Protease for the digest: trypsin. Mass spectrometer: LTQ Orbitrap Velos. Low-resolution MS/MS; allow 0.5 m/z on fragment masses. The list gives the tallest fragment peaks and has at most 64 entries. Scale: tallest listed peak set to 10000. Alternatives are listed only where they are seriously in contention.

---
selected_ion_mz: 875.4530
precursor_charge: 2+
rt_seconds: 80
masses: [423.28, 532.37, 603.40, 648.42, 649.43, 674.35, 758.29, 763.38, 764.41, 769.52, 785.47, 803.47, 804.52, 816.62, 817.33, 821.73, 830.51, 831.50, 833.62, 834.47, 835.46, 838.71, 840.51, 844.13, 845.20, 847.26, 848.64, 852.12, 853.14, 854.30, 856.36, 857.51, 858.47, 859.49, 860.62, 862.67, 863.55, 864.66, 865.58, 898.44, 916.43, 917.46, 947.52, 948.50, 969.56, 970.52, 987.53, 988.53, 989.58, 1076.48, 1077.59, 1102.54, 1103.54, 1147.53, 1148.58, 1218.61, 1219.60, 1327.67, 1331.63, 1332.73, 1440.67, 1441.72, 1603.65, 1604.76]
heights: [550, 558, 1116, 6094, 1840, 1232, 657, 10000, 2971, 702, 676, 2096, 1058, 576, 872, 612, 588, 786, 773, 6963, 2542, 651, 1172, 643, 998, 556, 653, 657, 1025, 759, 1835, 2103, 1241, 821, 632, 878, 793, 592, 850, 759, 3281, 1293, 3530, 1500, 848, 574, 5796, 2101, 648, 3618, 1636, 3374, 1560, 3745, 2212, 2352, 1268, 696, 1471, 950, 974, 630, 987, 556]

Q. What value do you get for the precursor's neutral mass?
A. 1748.891 Da [(m/z − 1.00728) × 2].

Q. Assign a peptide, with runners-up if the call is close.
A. FDGVLAAELADPQLYK (very strong)

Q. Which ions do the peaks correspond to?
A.
- y6, 763.38
- y7, 834.47
- y5, 648.42
- b10, 987.53
- y10, 1147.53
- y9, 1076.48
- y8, 947.52
- b11, 1102.54
- b9, 916.43
- y6 M+1, 764.41
- y7 M+1, 835.46
- y11, 1218.61
- y10 M+1, 1148.58
- b10 M+1, 988.53
- b8, 803.47
- y5 M+1, 649.43
- y9 M+1, 1077.59
- b11 M+1, 1103.54
- y8 M+1, 948.50
- y12, 1331.63
- b9 M+1, 917.46
- y11 M+1, 1219.60
- b7, 674.35
- b6, 603.40
- b8 M+1, 804.52
- b15, 1603.65
- b14, 1440.67
- y12 M+1, 1332.73
- y7-NH3, 817.33
- b10-H2O, 969.56
- b9-H2O, 898.44
- b13, 1327.67
- b8-H2O, 785.47
- b14 M+1, 1441.72
- b5, 532.37
- b15 M+1, 1604.76
- y3, 423.28